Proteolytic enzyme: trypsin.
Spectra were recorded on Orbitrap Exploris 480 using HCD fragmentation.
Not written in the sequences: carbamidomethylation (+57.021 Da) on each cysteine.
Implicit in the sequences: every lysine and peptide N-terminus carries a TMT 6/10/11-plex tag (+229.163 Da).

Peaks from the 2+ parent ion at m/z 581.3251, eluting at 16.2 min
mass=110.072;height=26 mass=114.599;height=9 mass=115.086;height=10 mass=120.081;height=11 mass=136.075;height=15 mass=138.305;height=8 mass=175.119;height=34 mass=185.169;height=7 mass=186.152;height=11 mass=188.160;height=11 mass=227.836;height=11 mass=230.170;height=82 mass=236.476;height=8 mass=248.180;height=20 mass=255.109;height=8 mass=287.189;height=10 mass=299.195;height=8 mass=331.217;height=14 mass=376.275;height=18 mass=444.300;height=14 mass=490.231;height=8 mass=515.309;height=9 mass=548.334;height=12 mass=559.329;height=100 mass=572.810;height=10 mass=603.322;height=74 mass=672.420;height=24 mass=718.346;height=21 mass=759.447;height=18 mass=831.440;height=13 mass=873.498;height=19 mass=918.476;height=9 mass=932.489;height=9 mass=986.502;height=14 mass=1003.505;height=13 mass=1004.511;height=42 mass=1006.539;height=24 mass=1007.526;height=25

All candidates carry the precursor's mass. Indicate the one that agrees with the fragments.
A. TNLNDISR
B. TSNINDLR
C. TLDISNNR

Choice C (TLDISNNR). Matched ions (b and y): 3 for A, 3 for B and 11 for C.

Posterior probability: 0.99
Fragment matches: {"175.119": "y1", "230.170": "tag ion", "331.217": "b1", "444.300": "b2", "490.231": "y4", "559.329": "b3", "572.810": "precursor-NH3++", "603.322": "y5", "672.420": "b4", "718.346": "y6", "759.447": "b5", "831.440": "y7", "873.498": "b6"}